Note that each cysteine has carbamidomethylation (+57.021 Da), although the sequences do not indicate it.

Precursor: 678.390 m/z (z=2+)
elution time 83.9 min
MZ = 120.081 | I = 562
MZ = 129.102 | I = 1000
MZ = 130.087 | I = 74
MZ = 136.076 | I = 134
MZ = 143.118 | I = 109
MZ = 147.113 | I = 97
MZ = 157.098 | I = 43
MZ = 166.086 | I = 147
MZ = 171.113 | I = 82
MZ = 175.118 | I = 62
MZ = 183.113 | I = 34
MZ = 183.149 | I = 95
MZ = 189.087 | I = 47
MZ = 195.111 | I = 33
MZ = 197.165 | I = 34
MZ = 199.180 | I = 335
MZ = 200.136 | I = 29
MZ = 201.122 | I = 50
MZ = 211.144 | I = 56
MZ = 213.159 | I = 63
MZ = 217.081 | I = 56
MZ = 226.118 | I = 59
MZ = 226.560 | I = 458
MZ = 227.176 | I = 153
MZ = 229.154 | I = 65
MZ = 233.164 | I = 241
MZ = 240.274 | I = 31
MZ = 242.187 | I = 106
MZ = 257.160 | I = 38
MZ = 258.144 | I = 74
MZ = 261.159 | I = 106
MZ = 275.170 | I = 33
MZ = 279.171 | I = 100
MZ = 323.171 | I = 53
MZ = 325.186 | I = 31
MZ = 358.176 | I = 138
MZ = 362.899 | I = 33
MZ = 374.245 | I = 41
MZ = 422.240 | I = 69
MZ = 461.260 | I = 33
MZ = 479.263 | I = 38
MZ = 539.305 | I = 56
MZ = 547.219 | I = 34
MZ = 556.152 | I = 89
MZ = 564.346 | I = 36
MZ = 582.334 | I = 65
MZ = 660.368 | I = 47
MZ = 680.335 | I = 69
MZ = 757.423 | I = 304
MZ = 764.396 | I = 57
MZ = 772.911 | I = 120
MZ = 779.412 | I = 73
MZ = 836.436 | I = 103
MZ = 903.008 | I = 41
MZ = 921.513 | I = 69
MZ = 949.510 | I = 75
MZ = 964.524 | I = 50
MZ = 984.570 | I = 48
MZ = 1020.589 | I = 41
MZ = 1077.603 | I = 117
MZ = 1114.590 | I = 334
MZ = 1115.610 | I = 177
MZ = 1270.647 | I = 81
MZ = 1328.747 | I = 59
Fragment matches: 166.086 = y1 +F, 279.171 = y2 +L, 660.368 = y6, 757.423 = y7 +P, 1114.590 = y10 +PPY, 242.187 = b2 +LK, 921.513 = b8, 461.260 = b8^2, 1020.589 = b9 +V, 1077.603 = b10 +G, 539.305 = b10^2, 261.159 = y2-18, 582.334 = b5-17, 323.171 = PPQ internal, 325.186 = PQV internal, 358.176 = PPY internal, 422.240 = PPQV internal, 479.263 = PPQVG internal, 680.335 = PPYPPQ internal, 120.081 = immonium F, 136.076 = immonium Y
Peptide candidates:
1) LKPPYPPQVGLF	high, 99%
PTMs: none
Formula: C68H102N14O15
Calculated mass: 1354.7649 Da
Matched intensity: 36%
Backbone bonds with an ion: 7 of 11
Source protein: NADH-quinone oxidoreductase subunit NuoF (CBS1_03025, A0ABX5QR58)
Termini: one end was not made by the enzyme

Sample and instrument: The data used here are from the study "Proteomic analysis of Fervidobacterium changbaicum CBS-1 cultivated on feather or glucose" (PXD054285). The specimen is from Fervidobacterium changbaicum. Experimental condition: strain: CBS-1; genome: CP026721. The digest was prepared with trypsin. Instrument | Orbitrap Exploris 480.